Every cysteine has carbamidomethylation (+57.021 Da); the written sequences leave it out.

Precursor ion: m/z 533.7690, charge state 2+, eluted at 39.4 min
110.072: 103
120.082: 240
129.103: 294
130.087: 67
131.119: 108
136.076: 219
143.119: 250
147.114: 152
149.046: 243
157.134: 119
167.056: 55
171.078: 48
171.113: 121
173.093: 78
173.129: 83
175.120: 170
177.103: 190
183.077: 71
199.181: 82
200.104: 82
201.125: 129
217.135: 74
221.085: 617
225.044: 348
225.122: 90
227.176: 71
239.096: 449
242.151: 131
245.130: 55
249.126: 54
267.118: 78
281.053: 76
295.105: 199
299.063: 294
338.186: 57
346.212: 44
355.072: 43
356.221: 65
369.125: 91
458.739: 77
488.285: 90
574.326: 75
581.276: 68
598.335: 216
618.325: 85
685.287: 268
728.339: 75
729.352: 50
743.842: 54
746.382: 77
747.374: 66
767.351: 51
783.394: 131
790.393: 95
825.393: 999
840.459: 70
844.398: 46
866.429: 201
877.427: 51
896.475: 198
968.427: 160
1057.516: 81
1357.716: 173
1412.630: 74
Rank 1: LQPFNEYR
Reliability: 99%
Mods: none; Molecular formula: C49H71N13O14; Calculated monoisotopic mass: 1065.5243 Da; Share of listed intensity explained: 22%; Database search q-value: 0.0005; Species: Mus musculus; Stretches of unproven order: L1-Q2, N5-E6
Ion assignments: 120.082 [F immonium], 136.076 [Y immonium], 175.120 [y1], 225.122 [b2-NH3], 242.151 [b2], 338.186 [y2], 581.276 [y4], 728.339 [y5], 825.393 [y6]

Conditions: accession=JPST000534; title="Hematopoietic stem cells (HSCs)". The biological material was derived from Mus musculus. The sample: material: hematopoietic stem cells. Cleaved with trypsin. Measurements were performed with Orbitrap Fusion Lumos as the instrument.